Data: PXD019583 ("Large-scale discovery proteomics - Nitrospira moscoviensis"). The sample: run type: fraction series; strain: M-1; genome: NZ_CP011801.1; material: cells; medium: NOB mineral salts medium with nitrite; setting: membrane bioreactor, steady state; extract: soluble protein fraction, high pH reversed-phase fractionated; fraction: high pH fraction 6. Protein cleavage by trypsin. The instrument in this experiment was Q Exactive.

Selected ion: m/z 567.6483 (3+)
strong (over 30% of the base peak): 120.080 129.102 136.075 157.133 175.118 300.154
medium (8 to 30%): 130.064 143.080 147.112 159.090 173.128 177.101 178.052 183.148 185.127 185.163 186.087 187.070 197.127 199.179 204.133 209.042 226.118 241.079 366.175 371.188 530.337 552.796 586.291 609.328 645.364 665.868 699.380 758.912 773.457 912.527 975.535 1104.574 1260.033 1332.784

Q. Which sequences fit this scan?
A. AIDALIEAMKDGAVKR
Assignment confidence: very high, 99%

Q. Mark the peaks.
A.
175.118 y1
530.337 y5
645.364 y6
773.457 y7
975.535 y9
1104.574 y10
552.796 y10 2+
609.328 y11 2+
665.868 y12 2+
758.912 y14 2+
185.127 b2
300.154 b3
371.188 b4
157.133 a2
187.070 int(DA)

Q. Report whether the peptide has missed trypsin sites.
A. Cleavage did not occur after K10 and K15; the total is 2.

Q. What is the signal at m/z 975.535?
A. m/z 975.535 is labelled y9, which refers to the last 9 residues (AMKDGAVKR), charge 1+.